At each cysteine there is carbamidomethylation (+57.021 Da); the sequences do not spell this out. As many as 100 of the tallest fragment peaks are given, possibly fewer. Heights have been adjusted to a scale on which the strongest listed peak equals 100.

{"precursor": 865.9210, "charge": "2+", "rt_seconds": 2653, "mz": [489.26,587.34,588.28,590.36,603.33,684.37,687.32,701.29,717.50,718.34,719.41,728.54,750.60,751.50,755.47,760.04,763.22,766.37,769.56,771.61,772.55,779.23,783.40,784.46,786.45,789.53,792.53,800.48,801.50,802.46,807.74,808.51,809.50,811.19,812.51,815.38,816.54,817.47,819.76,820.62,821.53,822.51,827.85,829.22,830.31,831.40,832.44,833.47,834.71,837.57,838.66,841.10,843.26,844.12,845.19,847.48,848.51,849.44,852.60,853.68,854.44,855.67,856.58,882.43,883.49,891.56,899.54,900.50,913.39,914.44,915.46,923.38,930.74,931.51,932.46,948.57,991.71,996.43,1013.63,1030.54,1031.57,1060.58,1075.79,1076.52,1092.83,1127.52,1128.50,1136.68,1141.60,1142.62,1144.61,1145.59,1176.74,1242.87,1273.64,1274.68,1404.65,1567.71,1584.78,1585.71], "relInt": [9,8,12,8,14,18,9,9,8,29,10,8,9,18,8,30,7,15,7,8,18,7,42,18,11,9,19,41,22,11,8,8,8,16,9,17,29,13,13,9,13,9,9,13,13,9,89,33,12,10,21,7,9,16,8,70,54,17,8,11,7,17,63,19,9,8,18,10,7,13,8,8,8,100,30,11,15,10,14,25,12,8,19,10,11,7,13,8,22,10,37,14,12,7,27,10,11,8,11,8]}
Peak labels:
y4	489.26
y5 +N	603.33
y6 +D	718.34
y7 +N	832.44
y8 +V	931.51
y9 +V	1030.54
y10 +N	1144.61
y11 +E	1273.64
y12 +M	1404.65
y13^2 +N	760.04
y14^2 +L	816.54
b5	587.34
b6 +N	701.29
b7 +V	800.48
b8 +V	899.54
b9 +N	1013.63
b10 +D	1128.50
b14	1584.78
y7-NH3	815.38
y8-H2O	913.39
y8-NH3	914.44
y10-NH3	1127.52
b6-NH3	684.37
b7-NH3	783.40
b14-NH3	1567.71
p-H2O^2	856.58
y6 13C	719.41
b7-NH3 13C	784.46
b7 13C	801.50
y7 13C	833.47
b8 13C	900.50
y8-NH3 13C	915.46
y8 13C	932.46
y9 13C	1031.57
y10 13C	1145.59
y11 13C	1274.68
b14 13C	1585.71
Shortlist:
- VLNMENVVNDNDNIK (99%)
Modifications: none; Chemical formula: C71H119N21O27S; Error: -1.8 ppm; Share of listed intensity explained: 52%; Bonds covered: 12 of 14; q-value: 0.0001; Protein match: Uncharacterized protein (CHLRE_01g013350v5, A8HPE9); Position in protein: 156-170; Species: Chlamydomonas reinhardtii; Order taken from the database: D12-I14

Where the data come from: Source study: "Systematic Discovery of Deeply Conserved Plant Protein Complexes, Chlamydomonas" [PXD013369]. The sample material stems from Chlamydomonas reinhardtii. Sample conditions: run type: fraction series; material: whole cells; fraction: 50. Proteins were subjected to digestion with trypsin. Fragmentation by CID. Low-resolution MS/MS; allow 0.5 m/z on fragment masses.